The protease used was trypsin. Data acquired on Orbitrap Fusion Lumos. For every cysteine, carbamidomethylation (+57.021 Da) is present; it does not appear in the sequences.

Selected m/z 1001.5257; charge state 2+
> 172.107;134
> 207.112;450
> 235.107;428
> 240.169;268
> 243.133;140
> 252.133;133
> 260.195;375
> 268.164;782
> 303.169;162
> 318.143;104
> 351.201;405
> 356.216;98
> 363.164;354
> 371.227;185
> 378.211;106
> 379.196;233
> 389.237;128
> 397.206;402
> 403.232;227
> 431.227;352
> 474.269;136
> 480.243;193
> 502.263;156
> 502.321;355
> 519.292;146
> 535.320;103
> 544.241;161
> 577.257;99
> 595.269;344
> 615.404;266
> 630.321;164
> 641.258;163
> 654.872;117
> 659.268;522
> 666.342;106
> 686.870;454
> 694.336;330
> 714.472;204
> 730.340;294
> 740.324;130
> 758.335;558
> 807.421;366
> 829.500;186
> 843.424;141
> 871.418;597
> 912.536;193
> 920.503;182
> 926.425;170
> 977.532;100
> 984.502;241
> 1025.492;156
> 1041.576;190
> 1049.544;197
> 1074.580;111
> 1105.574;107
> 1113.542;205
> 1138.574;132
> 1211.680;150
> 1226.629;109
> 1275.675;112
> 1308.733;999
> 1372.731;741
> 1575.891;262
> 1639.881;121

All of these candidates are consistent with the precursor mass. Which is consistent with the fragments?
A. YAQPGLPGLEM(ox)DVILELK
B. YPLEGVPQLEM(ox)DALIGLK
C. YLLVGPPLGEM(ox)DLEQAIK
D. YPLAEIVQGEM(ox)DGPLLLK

A; YAQPGLPGLEM(ox)DVILELK.

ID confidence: 99%
Fragment assignments:
260.195	y2
389.237	y3
502.321	y4
615.404	y5
714.472	y6
829.500	y7
1105.574	y9
1275.675	y11
1372.731	y12
686.870	y12++
1639.881	y15
235.107	b2
363.164	b3
630.321	b6
371.227	y3-H2O
912.536	y8-CH4SO
1041.576	y9-CH4SO
1211.680	y11-CH4SO
1308.733	y12-CH4SO
654.872	y12-CH4SO++
1575.891	y15-CH4SO
207.112	a2
268.164	int PGL
356.216	int ILE
397.206	int PGLE
535.320	int PGLPGL
544.241	int PGLEM(ox)
659.268	int PGLEM(ox)D